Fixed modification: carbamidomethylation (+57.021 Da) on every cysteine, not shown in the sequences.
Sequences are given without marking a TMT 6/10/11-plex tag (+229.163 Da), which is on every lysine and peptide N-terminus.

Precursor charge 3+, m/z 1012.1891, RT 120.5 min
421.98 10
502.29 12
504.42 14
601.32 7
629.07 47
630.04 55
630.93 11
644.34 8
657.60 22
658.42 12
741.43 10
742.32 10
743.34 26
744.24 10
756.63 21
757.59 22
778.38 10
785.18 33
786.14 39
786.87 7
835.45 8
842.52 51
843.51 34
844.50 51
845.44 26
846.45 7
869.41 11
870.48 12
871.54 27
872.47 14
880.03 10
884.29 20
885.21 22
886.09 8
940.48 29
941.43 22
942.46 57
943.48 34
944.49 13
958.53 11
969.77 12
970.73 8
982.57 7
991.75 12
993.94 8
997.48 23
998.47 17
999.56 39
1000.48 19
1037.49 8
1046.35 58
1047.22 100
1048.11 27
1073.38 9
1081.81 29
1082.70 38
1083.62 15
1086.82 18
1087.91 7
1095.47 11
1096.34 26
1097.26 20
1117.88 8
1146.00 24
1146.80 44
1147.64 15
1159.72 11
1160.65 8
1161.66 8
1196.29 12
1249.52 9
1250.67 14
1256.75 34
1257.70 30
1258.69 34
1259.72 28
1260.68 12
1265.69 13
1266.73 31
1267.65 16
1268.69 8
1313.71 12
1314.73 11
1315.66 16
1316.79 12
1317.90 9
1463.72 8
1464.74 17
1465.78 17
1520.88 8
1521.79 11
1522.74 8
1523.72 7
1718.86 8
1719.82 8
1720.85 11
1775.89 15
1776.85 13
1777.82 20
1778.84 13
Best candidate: GNDGAVGAAGPP(+15.99)GPTGPTGPP(+15.99)GFP(+15.99)GAVGAK [0.65] or GNDGAVGAAGP(+15.99)PGPTGPTGPP(+15.99)GFP(+15.99)GAVGAK [0.05] or other [0.30]
The site of the modification is ambiguous.
Fragment assignments (first sequence): y3 at 504.42, y7 at 844.50, y8 at 991.75, y11 at 1258.69, y11++ at 630.04, y12 at 1315.66, y14++ at 757.59, y15++ at 786.14, y17++ at 885.21, y21++ at 1047.22, y22++ at 1082.70, y23++ at 1117.88, y24++ at 1146.80, y25++ at 1196.29, b5 at 644.34, b6 at 743.34, b8 at 871.54, b9 at 942.46, b10 at 999.56, b15 at 1464.74, b16 at 1521.79, b21++ at 993.94, b10-NH3 at 982.57, b13-NH3 at 1249.52, b19-H2O++ at 880.03, b23++ or b11 at 1096.34, b6 M+1 at 744.24, y7 M+1 at 845.44, b8 M+1 at 872.47, b9 M+1 at 943.48, b10 M+1 at 1000.48, y11 M+1 at 1259.72, y12 M+1 at 1316.79, b15 M+1 at 1465.78, b16 M+1 at 1522.74

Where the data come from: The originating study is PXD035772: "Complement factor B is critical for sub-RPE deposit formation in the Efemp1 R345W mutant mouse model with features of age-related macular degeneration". Biological source: Mus musculus. Proteins were digested with trypsin. Acquisition details: instrument Orbitrap Fusion Lumos, fragmentation CID. The fragment scans are low resolution (about ±0.5 m/z).